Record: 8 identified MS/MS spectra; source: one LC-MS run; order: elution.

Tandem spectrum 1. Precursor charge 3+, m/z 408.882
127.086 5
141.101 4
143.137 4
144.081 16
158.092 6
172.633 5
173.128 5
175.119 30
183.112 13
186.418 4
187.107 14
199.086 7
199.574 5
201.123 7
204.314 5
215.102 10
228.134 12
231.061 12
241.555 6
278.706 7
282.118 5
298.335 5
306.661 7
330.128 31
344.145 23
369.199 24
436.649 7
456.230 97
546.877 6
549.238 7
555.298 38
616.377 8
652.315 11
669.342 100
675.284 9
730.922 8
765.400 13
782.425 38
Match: IDDVLNVSGHR [99%]
Modified residues: none; Calculated mass: 1223.6258 Da; Organism: Candidatus Thiodictyon
Interpreted peaks:
ion	m/z
y1	175.119
y3	369.199
y4	456.230
y5	555.298
y6	669.342
y7	782.425
b3	344.145
y1-NH3	158.092
y6-NH3	652.315
y7-NH3	765.400
a2	201.123
internal VS	187.107
internal DV	215.102
internal LN	228.134
internal DD	231.061
internal SGH	282.118
internal DDV	330.128

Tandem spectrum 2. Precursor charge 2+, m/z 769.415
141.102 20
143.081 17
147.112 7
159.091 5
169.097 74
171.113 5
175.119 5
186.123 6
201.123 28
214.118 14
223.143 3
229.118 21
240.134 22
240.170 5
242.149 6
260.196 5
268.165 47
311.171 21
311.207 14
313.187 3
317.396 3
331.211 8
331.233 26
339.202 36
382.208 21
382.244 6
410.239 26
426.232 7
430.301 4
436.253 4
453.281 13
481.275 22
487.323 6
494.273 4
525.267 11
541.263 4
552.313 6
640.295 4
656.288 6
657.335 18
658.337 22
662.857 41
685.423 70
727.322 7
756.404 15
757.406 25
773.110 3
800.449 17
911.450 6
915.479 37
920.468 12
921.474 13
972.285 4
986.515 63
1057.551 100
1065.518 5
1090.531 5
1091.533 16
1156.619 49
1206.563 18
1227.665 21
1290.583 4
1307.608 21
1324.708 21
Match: AAAPAVAADDPTGVALK [99%]
Modified residues: none; Calculated mass: 1536.8148 Da; Organism: Candidatus Thiodictyon
Interpreted peaks:
ion	m/z
y1	147.112
y2	260.196
y3	331.233
y4	430.301
y5	487.323
y7	685.423
y8	800.449
y9	915.479
y10	986.515
y11	1057.551
y12	1156.619
y13	1227.665
y14	1324.708
y14++	662.857
b2	143.081
b3	214.118
b4	311.171
b5	382.208
b6	481.275
b7	552.313
a3	186.123
a6	453.281
internal AP-CO	141.102
internal AP	169.097
internal AV	171.113
internal AAP	240.134
internal AVA	242.149
internal PAV	268.165
internal AVAA	313.187
internal APAV	339.202
internal PAVAA	410.239
internal PTGVA	426.232
internal PAVAAD	525.267
Likely co-fragmented peptide: VETDGNYVYYGVR (2+, m/z 767.86): y1 175.119, b2 229.118, y3 331.211, y4 494.273, y5 657.335, y6 756.404, y9 1090.531

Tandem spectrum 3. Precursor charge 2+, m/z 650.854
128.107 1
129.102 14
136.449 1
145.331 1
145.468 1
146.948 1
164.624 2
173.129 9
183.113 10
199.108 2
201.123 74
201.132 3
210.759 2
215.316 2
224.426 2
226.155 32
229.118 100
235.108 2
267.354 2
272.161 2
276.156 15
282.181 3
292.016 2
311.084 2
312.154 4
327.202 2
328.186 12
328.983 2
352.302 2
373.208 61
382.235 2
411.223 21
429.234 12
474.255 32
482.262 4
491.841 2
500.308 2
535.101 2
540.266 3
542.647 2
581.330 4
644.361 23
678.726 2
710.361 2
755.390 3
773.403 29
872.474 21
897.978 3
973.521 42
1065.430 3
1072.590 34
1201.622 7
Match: VEVTVEGITPKE [99%]
Modified residues: none; Calculated mass: 1299.6922 Da; Organism: Candidatus Thiodictyon
Interpreted peaks:
ion	m/z
y2	276.156
y3	373.208
y4	474.255
y6	644.361
y7	773.403
y8	872.474
y9	973.521
y10	1072.590
y11	1201.622
b2	229.118
b3	328.186
b4	429.234
y7-H2O	755.390
b4-H2O	411.223
a2	201.123
internal TP	199.108
internal PK	226.155
internal GIT	272.161
internal TPK	327.202

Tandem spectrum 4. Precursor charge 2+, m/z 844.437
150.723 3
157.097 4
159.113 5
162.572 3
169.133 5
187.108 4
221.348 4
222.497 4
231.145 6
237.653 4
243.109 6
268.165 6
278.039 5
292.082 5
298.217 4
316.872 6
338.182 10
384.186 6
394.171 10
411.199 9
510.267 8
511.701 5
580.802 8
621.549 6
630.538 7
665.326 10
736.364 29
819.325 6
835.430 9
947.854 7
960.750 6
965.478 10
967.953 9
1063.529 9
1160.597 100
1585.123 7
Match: VSVGGQPVEVAPTEYR [90%]
Modified residues: none; Calculated mass: 1686.8577 Da; Organism: Candidatus Thiodictyon
Interpreted peaks:
ion	m/z
y2	338.182
y5	665.326
y6	736.364
y7	835.430
y10	1160.597
y10++	580.802
b2	187.108
b3-H2O	268.165
b6-H2O	510.267
a2	159.113
internal VG	157.097
internal GGQ	243.109

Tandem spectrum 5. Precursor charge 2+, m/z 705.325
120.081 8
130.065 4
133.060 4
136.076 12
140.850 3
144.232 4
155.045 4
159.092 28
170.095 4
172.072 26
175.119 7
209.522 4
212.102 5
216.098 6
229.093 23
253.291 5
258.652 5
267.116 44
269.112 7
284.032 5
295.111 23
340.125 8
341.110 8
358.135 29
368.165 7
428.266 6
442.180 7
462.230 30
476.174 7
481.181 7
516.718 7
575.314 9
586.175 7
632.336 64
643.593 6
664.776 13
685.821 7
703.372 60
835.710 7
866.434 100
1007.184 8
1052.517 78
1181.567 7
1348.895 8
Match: NGGEWYAGIGTER [99%]
Modified residues: none; Calculated mass: 1408.6371 Da; Organism: Candidatus Thiodictyon
Interpreted peaks:
ion	m/z
y1	175.119
y4	462.230
y5	575.314
y6	632.336
y7	703.372
y8	866.434
y9	1052.517
y10	1181.567
b2	172.072
b3	229.093
b4	358.135
b2-NH3	155.045
b4-H2O	340.125
b4-NH3	341.110
Y immonium	136.076
W immonium	159.092

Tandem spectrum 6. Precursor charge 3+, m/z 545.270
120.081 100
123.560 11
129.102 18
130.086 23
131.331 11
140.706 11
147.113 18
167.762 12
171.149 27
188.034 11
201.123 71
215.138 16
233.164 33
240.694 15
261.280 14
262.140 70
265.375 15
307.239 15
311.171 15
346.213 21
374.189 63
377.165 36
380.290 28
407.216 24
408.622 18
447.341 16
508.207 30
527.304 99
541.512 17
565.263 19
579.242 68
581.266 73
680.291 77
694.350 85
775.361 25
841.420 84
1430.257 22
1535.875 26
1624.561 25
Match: DSLHQLFLTAMDDK [99%]
Modified residues: none; Calculated mass: 1632.7818 Da; Organism: Candidatus Thiodictyon
Interpreted peaks:
ion	m/z
y1	147.113
y2	262.140
y3	377.165
y4	508.207
y5	579.242
y6	680.291
b5	581.266
b6	694.350
b7	841.420
y1-H2O	129.102
y1-NH3	130.086
y7-H2O	775.361
internal SL	201.123
internal LT	215.138
F immonium	120.081

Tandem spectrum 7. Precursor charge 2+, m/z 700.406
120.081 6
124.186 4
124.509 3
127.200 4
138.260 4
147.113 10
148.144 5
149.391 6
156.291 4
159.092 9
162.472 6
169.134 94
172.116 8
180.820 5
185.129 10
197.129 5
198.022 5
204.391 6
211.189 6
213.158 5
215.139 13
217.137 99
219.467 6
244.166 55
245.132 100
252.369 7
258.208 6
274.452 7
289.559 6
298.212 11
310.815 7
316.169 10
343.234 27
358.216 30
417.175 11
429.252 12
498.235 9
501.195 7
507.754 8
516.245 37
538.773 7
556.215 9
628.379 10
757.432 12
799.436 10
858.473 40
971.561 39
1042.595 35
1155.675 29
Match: LMLAITEWVVPK [99%]
Modified residues: none; Calculated mass: 1398.7945 Da; Organism: Candidatus Thiodictyon
Interpreted peaks:
ion	m/z
y1	147.113
y2	244.166
y3	343.234
y5	628.379
y6	757.432
y7	858.473
y8	971.561
y9	1042.595
y10	1155.675
b2	245.132
b3	358.216
b4	429.252
a2	217.137
internal VP-CO	169.134
internal LA	185.129
internal VP	197.129
internal IT	215.139
internal LAI	298.212
internal MLA	316.169
internal TEW	417.175
internal TEWV	516.245
W immonium	159.092

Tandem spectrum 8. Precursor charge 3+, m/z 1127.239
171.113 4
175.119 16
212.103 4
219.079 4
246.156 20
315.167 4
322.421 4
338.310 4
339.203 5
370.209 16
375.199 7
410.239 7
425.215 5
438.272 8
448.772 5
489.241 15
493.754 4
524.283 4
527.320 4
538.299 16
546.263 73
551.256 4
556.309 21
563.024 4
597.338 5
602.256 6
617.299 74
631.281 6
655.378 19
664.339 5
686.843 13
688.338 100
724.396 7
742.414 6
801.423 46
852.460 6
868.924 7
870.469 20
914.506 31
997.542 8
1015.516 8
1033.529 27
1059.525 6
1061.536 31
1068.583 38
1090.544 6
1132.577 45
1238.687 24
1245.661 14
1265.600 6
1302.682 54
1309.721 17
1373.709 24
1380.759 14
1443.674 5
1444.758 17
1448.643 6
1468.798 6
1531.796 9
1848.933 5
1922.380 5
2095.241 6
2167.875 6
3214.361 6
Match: LGAQSVVSGAYGPNAFDTLSAAGIAM[+15.9949]LLAAGNEAR [99%]
Modified residues: oxidation on M26; Calculated mass: 3378.6878 Da; Organism: Candidatus Thiodictyon
Interpreted peaks:
ion	m/z
y1	175.119
y2	246.156
y3	375.199
y4	489.241
y5	546.263
y6	617.299
y7	688.338
y8	801.423
y9	914.506
y10	1061.536
y11	1132.577
y12	1245.661
y13	1302.682
y14	1373.709
y15	1444.758
y16	1531.796
b2	171.113
b4	370.209
b6	556.309
b7	655.378
b8	742.414
b10	870.469
b11	1033.529
b12	1090.544
y10-CH4SO	997.542
y11-CH4SO	1068.583
y13-CH4SO	1238.687
y14-CH4SO	1309.721
y15-CH4SO	1380.759
b6-H2O	538.299
b8-H2O	724.396
b10-H2O	852.460
b11-H2O	1015.516
internal PN	212.103
internal AM[+15.9949]	219.079
internal QSV	315.167

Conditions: Species of origin: Candidatus Thiodictyon syntrophicum str. Cad16. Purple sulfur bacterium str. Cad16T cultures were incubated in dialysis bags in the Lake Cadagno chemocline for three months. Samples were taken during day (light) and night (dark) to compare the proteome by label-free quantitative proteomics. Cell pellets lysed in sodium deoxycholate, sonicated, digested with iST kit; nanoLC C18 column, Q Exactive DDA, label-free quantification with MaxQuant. Sample conditions: strain: Cad16T; genome: GCA_002813775.1; material: cells from in situ dialysis bag culture; medium: autotrophic Pfennig's medium II; setting: Lake Cadagno chemocline, in situ. Proteins were cut into peptides with trypsin. The spectra come from Q Exactive, and fragmentation was by HCD.